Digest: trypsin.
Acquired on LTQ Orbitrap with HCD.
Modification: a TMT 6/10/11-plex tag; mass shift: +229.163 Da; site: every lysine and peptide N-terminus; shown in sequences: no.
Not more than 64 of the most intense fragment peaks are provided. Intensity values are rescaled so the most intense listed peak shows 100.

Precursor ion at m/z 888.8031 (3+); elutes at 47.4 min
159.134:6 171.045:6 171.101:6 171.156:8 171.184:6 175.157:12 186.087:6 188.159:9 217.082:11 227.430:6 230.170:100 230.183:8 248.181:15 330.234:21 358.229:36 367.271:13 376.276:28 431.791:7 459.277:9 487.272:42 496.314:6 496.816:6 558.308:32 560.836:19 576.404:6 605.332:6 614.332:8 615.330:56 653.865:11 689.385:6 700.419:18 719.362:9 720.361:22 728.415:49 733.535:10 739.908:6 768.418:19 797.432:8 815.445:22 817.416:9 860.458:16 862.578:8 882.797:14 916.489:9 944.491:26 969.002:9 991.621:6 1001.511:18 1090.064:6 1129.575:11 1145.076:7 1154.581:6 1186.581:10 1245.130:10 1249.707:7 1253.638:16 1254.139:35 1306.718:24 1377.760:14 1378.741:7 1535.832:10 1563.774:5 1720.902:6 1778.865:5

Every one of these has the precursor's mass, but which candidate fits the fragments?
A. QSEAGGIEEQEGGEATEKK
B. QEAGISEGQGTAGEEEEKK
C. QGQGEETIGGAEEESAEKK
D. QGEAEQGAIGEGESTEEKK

It is B, QEAGISEGQGTAGEEEEKK.

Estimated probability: 0.99
What each peak is:
internal-GQ	186.087
internal-SE	217.082
tag ion	230.170
a1+	330.234
b1+	358.229
y2++	367.271
y1+	376.276
y3++	431.791
a2+	459.277
b2+	487.272
y4++	496.314
y4++ M+1	496.816
b3+	558.308
y5++	560.836
b4+	615.330
y7++	653.865
y8++	689.385
a5+	700.419
b5+	728.415
y2+	733.535
y9++	739.908
y10++	768.418
b6-H2O+	797.432
b6+	815.445
y3+	862.578
prec-H2O+++	882.797
a7+	916.489
b7+	944.491
y14++	969.002
y4+	991.621
b8+	1001.511
b9+	1129.575
b18++	1145.076
b10+	1186.581
y6+	1249.707
y7+	1306.718
y8+	1377.760
y10+	1535.832
y12+	1720.902